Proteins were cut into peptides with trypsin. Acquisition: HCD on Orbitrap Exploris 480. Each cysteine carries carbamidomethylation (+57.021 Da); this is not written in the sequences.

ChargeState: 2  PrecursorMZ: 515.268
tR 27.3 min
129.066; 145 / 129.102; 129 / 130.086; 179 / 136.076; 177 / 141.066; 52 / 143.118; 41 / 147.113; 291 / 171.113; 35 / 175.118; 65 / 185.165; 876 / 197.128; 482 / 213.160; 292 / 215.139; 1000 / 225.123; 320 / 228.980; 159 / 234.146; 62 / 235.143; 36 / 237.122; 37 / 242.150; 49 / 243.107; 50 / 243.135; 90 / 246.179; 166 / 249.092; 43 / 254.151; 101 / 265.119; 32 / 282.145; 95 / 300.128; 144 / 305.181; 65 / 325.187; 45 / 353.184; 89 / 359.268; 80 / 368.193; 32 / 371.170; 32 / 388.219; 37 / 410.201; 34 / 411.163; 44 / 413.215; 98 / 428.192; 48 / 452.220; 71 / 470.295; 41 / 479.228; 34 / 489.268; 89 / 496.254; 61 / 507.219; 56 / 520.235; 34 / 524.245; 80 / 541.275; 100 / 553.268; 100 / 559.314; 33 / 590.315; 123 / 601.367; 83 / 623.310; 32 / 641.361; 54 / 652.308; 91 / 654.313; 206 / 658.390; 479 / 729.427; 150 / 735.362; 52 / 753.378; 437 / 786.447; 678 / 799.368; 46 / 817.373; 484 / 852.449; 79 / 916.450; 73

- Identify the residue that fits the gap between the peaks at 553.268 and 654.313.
  The distance between the peaks is 101.045, which fits the residue mass of threonine (T), 101.048.

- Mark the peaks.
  {"y1 +K": 147.113, "y2 +S": 234.146, "y3 +A": 305.181, "y4 +M(+15.99)": 452.220, "y5 +T": 553.268, "y6 +T": 654.313, "y7 +Y": 817.373, "y8 +V": 916.450, "b2 +IV": 213.160, "y1-H2O": 129.102, "y1-NH3": 130.086, "y4-CH4SO": 388.219, "y5-CH4SO": 489.268, "y6-CH4SO": 590.315, "y7-CH4SO": 753.378, "y7-H2O": 799.368, "y8-CH4SO": 852.449, "a2": 185.165, "imm Y": 136.076}

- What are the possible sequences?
  IVYTTM(+15.99)ASK [0.99]

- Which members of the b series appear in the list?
  b2.

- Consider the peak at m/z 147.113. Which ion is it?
  m/z 147.113 is assigned as y1, that is, the last residue (K), charge 1+.

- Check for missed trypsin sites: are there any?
  No site was missed.

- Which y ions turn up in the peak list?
  y1, y2, y3, y4, y5, y6, y7 and y8.